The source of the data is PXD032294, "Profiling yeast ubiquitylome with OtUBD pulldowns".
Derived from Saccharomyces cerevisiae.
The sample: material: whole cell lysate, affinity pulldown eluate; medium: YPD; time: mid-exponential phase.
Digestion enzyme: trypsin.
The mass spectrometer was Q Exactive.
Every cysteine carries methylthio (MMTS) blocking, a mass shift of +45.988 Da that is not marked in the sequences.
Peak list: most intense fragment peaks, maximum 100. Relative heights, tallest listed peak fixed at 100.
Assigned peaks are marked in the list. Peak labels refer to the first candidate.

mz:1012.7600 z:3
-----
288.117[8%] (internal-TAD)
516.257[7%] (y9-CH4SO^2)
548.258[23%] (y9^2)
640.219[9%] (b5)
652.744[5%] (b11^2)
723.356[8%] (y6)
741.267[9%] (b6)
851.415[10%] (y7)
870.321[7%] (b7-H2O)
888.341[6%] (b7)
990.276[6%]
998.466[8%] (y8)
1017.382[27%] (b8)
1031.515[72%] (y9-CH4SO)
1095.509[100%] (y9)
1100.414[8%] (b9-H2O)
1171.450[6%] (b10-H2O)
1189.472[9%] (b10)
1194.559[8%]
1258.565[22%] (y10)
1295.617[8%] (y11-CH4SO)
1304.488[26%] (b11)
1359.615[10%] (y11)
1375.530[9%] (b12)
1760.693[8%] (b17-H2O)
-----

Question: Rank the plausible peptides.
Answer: (+42.01)-SDEEHTFETADAGSSATYPM(+15.99)QCSALRK (confidence 0.99)

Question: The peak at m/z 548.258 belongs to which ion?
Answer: The signal at m/z 548.258 is annotated y9^2: the last 9 residues (PMQCSALRK), charge 2+.

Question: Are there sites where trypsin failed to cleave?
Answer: 1, C-terminal to R26.